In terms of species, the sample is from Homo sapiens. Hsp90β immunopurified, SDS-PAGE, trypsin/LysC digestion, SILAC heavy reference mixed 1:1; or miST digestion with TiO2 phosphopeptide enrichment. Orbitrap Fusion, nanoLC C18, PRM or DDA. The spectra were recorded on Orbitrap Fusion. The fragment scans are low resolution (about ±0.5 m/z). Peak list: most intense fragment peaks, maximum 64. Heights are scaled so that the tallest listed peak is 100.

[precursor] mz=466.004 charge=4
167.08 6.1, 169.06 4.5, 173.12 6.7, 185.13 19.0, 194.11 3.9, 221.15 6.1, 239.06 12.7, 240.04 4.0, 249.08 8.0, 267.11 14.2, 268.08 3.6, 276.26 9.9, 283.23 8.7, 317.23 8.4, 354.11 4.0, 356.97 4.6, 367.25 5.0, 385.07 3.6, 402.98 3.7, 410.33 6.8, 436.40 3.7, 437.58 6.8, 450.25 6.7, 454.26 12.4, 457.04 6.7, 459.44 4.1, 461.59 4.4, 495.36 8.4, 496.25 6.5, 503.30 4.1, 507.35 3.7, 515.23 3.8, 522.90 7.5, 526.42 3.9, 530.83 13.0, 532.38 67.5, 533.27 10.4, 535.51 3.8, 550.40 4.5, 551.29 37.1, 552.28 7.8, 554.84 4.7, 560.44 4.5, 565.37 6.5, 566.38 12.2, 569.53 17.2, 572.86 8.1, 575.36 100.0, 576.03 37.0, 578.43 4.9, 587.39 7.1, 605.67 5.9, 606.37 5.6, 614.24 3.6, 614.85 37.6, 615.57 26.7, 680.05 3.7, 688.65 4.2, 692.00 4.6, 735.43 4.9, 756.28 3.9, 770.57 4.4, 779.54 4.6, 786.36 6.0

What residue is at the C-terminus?
R, that is, arginine.

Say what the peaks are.
185.13 (y1 +R(+10)); 454.26 (y4 +PTA); 551.29 (y5 +P); 276.26 (y5 2+); 495.36 (y9 2+); 530.83 (y10 2+ +A); 566.38 (y11 2+ +A); 614.85 (y12 2+ +P); 532.38 (y15 3+ +SLR(+10)); 575.36 (y16 3+ +E); 267.11 (b2 +HE); 354.11 (b3 +S); 317.23 (b5 2+ +LR(+10)); 572.86 (b11 2+); 249.08 (b2-H2O); 239.06 (a2 or y2-NH3); 552.28 (y5 isotope)

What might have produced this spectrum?
1. HESLR(+10)PAAGQSR(+10)PPTAR(+10) 0.99

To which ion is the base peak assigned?
m/z 575.36 is labelled y16 3+, which refers to the last 16 residues (ESLRPAAGQSRPPTAR), charge 3+.

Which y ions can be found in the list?
y1, y4, y5, y9, y10, y11, y12, y15 and y16.